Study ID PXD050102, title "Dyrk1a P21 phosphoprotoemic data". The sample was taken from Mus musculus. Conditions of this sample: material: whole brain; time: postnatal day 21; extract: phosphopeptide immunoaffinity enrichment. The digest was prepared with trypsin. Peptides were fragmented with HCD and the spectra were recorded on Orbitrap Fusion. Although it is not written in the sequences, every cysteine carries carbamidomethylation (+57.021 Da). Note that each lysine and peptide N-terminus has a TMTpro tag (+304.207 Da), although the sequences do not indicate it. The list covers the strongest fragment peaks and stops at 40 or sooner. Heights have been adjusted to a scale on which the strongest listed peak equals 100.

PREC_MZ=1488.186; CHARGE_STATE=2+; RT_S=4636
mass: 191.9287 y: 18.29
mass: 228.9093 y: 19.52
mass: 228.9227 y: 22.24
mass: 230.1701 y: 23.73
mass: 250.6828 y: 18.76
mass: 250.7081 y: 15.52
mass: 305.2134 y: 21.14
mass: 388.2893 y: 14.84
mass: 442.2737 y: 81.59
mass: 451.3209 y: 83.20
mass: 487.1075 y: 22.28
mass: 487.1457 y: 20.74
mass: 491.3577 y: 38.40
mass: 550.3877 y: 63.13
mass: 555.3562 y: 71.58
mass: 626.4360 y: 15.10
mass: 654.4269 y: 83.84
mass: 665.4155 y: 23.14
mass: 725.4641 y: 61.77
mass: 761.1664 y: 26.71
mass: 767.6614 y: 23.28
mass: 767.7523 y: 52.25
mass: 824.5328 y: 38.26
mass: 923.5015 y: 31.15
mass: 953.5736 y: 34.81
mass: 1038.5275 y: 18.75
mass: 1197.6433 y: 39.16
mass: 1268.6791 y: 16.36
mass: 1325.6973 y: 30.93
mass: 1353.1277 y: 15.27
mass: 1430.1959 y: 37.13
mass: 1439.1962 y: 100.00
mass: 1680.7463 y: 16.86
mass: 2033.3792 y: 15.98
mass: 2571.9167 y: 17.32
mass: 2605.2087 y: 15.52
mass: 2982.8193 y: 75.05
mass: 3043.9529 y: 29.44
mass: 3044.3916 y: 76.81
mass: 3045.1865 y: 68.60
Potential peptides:
- HLVAVEEDAES[Phospho]EDEDEEDVK | 99%
Mods: phosphorylation on S11 | Theoretical neutral mass: 2974.3465 Da | Bonds covered: 13 of 19 | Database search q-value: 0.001 | Protein: Nucleophosmin (Npm1, Q61937) | Position in protein: 115-134 | Taxon: Mus musculus | Neutral mass: 2974.357 Da | Specificity: one end was not made by the enzyme | Stretches of unproven order: E7-D8, E10-E14
Annotated peaks: y1 (451.3209) | y2 (550.3877) | y3 (665.4155) | y5 (923.5015) | y6 (1038.5275) | b1 (442.2737) | b2 (555.3562) | b3 (654.4269) | b4 (725.4641) | b5 (824.5328) | b6 (953.5736) | b8 (1197.6433) | b9 (1268.6791) | y12-H3PO4 (1680.7463) | a3 (626.4360) | precursor-H3PO4++ (1439.1962) | cleaved tag (305.2134)